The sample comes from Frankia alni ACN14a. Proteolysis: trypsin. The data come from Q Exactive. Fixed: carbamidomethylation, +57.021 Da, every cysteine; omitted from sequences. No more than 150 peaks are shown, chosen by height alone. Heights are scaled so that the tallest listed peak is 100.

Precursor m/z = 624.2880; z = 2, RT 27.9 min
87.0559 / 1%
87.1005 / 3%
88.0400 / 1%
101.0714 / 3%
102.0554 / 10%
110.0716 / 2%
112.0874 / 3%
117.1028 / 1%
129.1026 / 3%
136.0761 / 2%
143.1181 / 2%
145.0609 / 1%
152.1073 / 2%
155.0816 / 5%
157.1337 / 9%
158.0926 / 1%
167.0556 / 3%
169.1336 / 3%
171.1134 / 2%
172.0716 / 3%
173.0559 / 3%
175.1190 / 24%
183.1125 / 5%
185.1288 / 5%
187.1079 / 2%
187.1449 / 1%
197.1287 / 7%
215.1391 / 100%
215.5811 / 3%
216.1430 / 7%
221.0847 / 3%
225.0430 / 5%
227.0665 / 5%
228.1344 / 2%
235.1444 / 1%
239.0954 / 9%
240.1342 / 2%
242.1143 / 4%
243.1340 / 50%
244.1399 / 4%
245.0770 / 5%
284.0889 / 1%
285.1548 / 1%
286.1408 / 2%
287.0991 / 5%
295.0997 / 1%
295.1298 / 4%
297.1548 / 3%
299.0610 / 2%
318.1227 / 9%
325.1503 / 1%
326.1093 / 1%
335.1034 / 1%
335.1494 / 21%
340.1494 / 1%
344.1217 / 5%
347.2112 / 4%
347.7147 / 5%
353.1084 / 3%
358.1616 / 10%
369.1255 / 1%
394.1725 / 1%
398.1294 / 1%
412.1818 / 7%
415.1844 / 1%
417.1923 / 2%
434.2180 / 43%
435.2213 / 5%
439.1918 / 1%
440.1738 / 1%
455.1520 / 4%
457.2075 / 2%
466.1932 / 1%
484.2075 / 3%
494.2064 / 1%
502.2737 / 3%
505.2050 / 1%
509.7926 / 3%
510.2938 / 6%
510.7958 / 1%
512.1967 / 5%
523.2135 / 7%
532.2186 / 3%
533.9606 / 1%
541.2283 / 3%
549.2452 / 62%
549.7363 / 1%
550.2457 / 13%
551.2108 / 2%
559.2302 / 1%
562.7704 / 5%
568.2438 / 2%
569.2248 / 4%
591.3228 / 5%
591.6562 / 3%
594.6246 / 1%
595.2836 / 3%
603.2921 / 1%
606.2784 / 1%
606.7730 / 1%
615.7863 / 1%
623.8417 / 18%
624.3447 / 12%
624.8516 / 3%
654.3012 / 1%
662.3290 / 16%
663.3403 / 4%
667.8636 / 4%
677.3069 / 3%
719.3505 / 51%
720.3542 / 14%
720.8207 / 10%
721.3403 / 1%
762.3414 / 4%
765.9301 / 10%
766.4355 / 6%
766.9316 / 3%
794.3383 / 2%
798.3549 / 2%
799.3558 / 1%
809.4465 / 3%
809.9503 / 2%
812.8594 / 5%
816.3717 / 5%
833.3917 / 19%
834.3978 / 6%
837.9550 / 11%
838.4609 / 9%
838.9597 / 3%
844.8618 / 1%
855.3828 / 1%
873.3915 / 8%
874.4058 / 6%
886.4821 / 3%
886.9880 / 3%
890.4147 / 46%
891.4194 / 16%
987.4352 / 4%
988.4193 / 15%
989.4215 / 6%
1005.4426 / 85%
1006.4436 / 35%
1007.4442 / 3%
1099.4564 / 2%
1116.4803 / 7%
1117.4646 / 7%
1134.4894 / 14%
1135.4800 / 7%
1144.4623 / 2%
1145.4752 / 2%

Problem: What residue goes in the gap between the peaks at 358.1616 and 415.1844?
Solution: For a gap of 57.0228, the match is glycine (G), with residue mass 57.0215.

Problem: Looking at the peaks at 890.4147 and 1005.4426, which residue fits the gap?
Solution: The spacing of 115.0279 matches aspartate (D), whose residue mass is 115.0269.

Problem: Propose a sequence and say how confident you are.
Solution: LEDGNGIDVCR
Confidence in the match: confident, 99%
Not ruled out: -

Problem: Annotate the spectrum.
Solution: 87.0559 N immonium, 88.0400 D immonium, 102.0554 E immonium, 112.0874 R-NH3 immonium, 143.1181 GI-CO internal, 145.0609 DG-CO internal, 158.0926 y1-NH3, 171.1134 GI internal, 172.0716 GN internal, 173.0559 DG internal, 175.1190 y1, 215.1391 a2, 216.1430 a2 isotope, 227.0665 ED-H2O internal, 243.1340 b2, 244.1399 b2 isotope, 245.0770 ED internal, 285.1548 NGI internal, 286.1408 GID internal, 287.0991 DGN internal, 318.1227 y2-NH3, 335.1494 y2, 340.1494 b3-H2O, 344.1217 DGNG internal, 358.1616 b3, 415.1844 b4, 434.2180 y3, 435.2213 y3 isotope, 512.1967 b5-NH3, 532.2186 y4-NH3, 549.2452 y4, 550.2457 y4 isotope, 559.2302 y10-NH3++, 569.2248 b6-NH3, 662.3290 y5, 719.3505 y6, 720.3542 y6 isotope, 816.3717 y7-NH3, 833.3917 y7, 834.3978 y7 isotope, 873.3915 y8-NH3, 890.4147 y8, 891.4194 y8 isotope, 987.4352 y9-H2O, 988.4193 y9-NH3, 989.4215 y9-NH3 isotope, 1005.4426 y9, 1006.4436 y9 isotope, 1007.4442 y9 2nd isotope, 1116.4803 y10-H2O, 1117.4646 y10-NH3, 1134.4894 y10